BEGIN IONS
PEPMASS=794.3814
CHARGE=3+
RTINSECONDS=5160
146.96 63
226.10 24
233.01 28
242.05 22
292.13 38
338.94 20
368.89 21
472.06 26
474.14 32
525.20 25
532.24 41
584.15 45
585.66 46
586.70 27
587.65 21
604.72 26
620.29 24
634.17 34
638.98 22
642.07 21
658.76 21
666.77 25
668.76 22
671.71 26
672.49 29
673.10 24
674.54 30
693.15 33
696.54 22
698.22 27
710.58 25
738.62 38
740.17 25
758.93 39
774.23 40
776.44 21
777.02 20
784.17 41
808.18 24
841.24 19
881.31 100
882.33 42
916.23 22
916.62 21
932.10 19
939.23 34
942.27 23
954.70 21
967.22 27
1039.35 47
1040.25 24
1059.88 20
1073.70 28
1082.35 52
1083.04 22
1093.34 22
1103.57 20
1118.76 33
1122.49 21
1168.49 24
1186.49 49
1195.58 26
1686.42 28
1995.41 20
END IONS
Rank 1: LKPANGDDVN(+0.98)GLM(+15.99)SADAYKASVGA (0.45) / LKPAN(+0.98)GDDVNGLM(+15.99)SADAYKASVGA (0.35) / something unlisted (0.20)
These differ only in where the modification sits.
From protein: Glycine cleavage system H protein (gcvH, Q0K5P4); Position in protein: 103-126; Organism: Cupriavidus necator; Precursor neutral mass: 2380.122 Da
Annotation, taking the likeliest candidate:
y2 146.96
b2 242.05
b3 338.94
y6 532.24
b13²⁺ 671.71
y16-H2O²⁺ 777.02
b16²⁺ 808.18
y9 881.31
y9 M+1 882.33
b18-H2O²⁺ 916.23
y11 1039.35
y11 M+1 1040.25
b21-NH3²⁺ or b21-H2O²⁺ 1059.88
b11 1082.35
y12-H2O 1168.49
y12 1186.49
b12 1195.58
b17 1686.42

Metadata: The sample was obtained from Cupriavidus necator H16. Recorded for this sample: strain: H16 (ATCC 17699); material: cell pellet; medium: defined minimal medium DSM 55 modified. The peptides result from digestion with trypsin. Measurements were performed with Orbitrap Fusion Lumos as the instrument. Expect fragment mass errors of up to 0.5 m/z.